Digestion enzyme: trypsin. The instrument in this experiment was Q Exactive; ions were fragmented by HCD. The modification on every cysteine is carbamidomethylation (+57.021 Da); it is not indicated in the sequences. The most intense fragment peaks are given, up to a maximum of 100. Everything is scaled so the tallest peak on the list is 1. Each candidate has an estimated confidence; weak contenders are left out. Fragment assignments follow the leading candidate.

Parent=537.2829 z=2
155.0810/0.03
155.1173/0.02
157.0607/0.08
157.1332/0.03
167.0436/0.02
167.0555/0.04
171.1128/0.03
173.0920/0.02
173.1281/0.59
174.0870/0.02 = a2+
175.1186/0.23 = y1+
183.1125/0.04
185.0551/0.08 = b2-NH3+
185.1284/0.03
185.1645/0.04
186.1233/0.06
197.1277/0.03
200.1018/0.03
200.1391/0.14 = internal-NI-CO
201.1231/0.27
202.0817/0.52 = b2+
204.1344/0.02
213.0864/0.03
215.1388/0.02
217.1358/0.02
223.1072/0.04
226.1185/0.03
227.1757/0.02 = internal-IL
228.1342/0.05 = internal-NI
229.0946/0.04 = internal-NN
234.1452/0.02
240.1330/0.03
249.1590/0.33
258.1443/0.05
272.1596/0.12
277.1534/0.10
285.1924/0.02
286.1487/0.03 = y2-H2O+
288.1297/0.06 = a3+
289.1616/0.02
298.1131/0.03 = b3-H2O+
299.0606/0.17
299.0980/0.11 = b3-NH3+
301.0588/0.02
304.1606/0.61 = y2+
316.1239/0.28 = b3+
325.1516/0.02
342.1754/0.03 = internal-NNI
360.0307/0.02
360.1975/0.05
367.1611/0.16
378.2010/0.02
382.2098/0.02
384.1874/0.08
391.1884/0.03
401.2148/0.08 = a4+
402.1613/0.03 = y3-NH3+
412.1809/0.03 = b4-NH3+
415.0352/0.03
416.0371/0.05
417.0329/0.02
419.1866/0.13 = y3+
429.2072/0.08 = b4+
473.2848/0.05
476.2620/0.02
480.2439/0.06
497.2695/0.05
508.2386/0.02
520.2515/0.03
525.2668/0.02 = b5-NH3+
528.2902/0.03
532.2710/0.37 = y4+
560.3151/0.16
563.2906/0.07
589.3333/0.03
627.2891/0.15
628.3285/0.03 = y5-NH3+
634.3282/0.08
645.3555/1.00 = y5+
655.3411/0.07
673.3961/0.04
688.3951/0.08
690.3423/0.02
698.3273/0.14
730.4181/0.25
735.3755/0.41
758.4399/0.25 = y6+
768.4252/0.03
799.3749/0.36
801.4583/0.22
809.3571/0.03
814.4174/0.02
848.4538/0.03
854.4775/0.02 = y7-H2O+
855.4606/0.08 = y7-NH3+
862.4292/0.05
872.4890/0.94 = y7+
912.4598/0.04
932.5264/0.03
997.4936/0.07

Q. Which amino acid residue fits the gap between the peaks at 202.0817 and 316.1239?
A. The two peaks differ by 114.0422; this matches asparagine (N), residue mass 114.0429.

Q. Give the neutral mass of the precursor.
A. Neutral mass = 2 × (m/z − 1.00728) = 1072.551 Da.

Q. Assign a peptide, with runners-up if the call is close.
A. SNNILLDER, probability 99%